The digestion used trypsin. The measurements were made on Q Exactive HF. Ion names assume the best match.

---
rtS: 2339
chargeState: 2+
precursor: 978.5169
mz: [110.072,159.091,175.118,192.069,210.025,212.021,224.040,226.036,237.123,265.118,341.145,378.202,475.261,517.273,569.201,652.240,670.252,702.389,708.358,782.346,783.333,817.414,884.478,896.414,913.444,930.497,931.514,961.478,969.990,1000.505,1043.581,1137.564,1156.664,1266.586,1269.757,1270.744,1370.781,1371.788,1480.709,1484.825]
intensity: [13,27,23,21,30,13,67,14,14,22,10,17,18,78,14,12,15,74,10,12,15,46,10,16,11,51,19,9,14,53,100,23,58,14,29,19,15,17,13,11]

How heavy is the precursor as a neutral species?
1955.019 Da, obtained as 2 × (m/z − 1.00728).

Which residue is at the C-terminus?
R (arginine).

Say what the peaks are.
175.118  y1+ +R
517.273  y5+
702.389  y7+ +GK
817.414  y8+ +D
930.497  y9+ +I
1043.581  y10+ +L
1156.664  y11+ +I
1269.757  y12+ +L
1370.781  y13+ +T
1484.825  y14+ +N
884.478  y17++ +GPE
913.444  b9+
569.201  b6-NH3+
670.252  b7-NH3+
782.346  b8-H2O+
783.333  b8-NH3+
896.414  b9-NH3+
969.990  parent-NH3++
341.145  int(PEN)
1371.788  y13+ 13C

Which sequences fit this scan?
{"GMGPENTLILIDGKPASSR": "99%"}

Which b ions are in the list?
b9.